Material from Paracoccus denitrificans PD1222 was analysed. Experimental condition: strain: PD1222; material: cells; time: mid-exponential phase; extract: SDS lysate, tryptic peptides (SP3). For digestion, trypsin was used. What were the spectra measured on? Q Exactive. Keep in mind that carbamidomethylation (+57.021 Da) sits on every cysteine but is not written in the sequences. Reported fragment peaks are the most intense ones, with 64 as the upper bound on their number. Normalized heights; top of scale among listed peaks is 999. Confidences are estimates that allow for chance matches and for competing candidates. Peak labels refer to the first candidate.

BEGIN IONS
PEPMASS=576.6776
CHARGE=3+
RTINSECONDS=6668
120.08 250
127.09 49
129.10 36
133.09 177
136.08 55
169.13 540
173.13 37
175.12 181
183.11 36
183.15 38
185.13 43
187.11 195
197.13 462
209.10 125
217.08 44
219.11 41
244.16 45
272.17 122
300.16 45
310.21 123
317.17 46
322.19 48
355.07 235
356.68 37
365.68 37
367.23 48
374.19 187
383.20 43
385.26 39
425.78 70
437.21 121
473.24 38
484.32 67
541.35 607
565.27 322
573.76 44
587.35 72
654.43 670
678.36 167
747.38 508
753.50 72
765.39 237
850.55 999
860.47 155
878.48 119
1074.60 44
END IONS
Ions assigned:
175.12 y1
272.17 y2
385.26 y3
484.32 y4
541.35 y5
654.43 y6
753.50 y7
850.55 y8
425.78 y8(2+)
209.10 b2
322.19 b3
437.21 b4
219.11 b4(2+)
565.27 b5
678.36 b6
765.39 b7
383.20 b7(2+)
878.48 b8
1074.60 b10
747.38 b7-H2O
374.19 b7-H2O(2+)
860.47 b8-H2O
169.13 int PV-CO
185.13 int AL
197.13 int PV
300.16 int ALD
310.21 int IPV
367.23 int PVLG
Leading candidate: HALDQLSIPVLGVLPR (confidence 99%)
Modifications: none
Molecular formula: C79H134N22O21
Precursor error: +0.9 ppm
Matched intensity: 81%
Taxon: Paracoccus denitrificans
Neutral mass: 1727.011 Da